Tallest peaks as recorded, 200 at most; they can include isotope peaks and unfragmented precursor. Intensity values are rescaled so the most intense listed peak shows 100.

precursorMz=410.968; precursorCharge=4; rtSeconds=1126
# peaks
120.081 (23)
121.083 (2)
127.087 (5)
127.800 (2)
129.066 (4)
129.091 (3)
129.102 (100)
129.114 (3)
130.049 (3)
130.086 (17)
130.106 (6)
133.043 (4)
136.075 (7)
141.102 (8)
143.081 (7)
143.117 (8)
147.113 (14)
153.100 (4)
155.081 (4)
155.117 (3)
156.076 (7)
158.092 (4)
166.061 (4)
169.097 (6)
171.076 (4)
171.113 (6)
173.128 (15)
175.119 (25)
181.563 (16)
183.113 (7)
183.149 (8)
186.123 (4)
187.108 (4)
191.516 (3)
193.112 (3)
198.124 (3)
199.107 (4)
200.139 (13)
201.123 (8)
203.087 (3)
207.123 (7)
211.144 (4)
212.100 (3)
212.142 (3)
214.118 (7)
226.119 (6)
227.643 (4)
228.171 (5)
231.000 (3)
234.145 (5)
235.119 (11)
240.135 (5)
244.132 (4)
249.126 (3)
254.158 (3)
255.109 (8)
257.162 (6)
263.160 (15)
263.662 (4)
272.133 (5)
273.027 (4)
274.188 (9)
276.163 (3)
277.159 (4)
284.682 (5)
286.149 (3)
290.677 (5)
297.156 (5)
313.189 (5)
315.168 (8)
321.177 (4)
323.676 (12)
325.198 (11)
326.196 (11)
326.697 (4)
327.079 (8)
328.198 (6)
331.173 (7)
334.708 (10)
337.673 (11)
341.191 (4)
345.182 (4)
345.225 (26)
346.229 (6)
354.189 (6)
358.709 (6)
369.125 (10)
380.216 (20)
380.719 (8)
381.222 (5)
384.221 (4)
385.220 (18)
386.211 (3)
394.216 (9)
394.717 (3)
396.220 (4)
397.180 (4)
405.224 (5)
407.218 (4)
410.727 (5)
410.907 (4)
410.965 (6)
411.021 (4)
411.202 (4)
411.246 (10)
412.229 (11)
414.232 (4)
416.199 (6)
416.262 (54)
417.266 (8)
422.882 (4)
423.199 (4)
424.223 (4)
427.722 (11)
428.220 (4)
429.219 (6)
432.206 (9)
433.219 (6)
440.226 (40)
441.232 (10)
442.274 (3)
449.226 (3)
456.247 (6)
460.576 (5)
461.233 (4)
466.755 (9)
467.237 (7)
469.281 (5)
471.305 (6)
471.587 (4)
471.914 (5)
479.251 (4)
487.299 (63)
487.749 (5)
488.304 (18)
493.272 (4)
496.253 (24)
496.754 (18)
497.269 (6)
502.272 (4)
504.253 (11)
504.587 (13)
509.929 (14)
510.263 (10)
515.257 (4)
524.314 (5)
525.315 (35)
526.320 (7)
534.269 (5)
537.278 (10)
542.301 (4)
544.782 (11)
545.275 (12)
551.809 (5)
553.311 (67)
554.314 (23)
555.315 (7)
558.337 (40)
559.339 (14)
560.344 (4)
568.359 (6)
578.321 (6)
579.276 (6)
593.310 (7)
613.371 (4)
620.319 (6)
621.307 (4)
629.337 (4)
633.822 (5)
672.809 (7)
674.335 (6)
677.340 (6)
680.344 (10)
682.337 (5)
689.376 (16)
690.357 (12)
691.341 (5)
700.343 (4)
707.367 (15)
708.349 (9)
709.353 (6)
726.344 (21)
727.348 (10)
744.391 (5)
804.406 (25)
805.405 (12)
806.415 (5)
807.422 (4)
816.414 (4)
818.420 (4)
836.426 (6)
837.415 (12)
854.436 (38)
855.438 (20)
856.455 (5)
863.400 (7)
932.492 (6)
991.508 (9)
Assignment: IDRPAPHFERTSSK
Confidence in the match: near certain
PTMs: none
Formula: C71H113N23O22
Calculated monoisotopic mass: 1639.8431 Da
Bonds covered: 12 of 13
Source protein: Band 4.1-like protein 2 (EPB41L2, O43491)
Protein positions: 532-545
Observed mass: 1639.843 Da
Termini: one end was not made by the enzyme
Stretches of unproven order: P4-A5
Ion assignments:
- Imm-F, 120.08
- Imm-F 13C, 121.08
- y1-18, 129.10
- Imm-R, 129.11
- y1-17, 130.09
- y1, 147.11
- b3^2, 193.11
- a2, 201.12
- y2, 234.15
- b5^2, 277.16
- y3, 321.18
- RPA internal, 325.20
- y8^3, 331.17
- y6-18^2, 345.18
- y6^2, 354.19
- b3, 385.22
- b7^2, 394.22
- b7^2 13C, 394.72
- b10^3, 407.22
- y7^2, 427.72
- FER internal, 433.22
- DRPA internal, 440.23
- DRPA internal 13C, 441.23
- y12^3, 471.59
- y8^2, 496.25
- y8^2 13C, 496.75
- y13^3, 509.93
- y13^3 13C, 510.26
- a5, 525.32
- a5 13C, 526.32
- FERT internal, 534.27
- y9^2, 544.78
- b5, 553.31
- b5 13C, 554.31
- b5 13C2, 555.32
- y5, 578.32
- y11-17^2, 620.32
- y6, 707.37
- y7-18, 836.43
- y7-17, 837.42
- y7, 854.44
- y7 13C, 855.44
- y8, 991.51

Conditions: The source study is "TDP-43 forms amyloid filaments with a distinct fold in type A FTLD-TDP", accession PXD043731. Biological source: Homo sapiens. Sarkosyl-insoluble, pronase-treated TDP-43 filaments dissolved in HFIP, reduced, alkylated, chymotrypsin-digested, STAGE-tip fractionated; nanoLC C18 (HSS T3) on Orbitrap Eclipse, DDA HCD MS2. Cleaved with chymotrypsin. Tandem mass spectra were obtained on Orbitrap Eclipse by means of HCD fragmentation.